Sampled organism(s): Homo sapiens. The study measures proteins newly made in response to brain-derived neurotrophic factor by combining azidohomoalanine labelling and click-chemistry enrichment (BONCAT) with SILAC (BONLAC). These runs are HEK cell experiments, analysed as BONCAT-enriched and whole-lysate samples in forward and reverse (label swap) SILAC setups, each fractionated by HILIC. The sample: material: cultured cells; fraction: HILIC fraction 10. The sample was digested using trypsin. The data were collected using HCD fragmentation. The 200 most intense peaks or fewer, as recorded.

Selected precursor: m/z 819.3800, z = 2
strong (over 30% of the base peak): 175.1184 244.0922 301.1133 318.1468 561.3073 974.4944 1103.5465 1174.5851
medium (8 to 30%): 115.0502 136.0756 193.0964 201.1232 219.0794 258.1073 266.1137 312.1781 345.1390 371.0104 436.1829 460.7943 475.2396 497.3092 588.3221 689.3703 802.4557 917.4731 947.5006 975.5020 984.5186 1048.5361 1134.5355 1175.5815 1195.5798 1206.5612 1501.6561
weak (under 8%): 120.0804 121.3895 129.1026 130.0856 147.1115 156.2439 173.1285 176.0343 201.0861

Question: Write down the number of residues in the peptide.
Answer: 14 residues long.

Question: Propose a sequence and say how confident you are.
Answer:
  (+43.01)-AEGYAEGDLTLYHR, probability 99%

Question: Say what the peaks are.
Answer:
301.1133	b3
974.4944	y8
175.1184	y1
1103.5465	y9
1174.5851	y10
244.0922	b2
136.0756	immonium Y
975.5020	y8 isotope
802.4557	y6
258.1073	int AEG
1175.5815	y10 isotope
475.2396	y3
588.3221	y4
689.3703	y5
917.4731	y7
115.0502	b1
312.1781	y2
201.0861	int AE

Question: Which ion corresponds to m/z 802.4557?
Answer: At m/z 802.4557 the ion is y6, which denotes the last 6 residues (LTLYHR), charge 1+.

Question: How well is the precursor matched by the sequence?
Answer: Referenced to the computed m/z of 819.3814, the error is -1.6 ppm.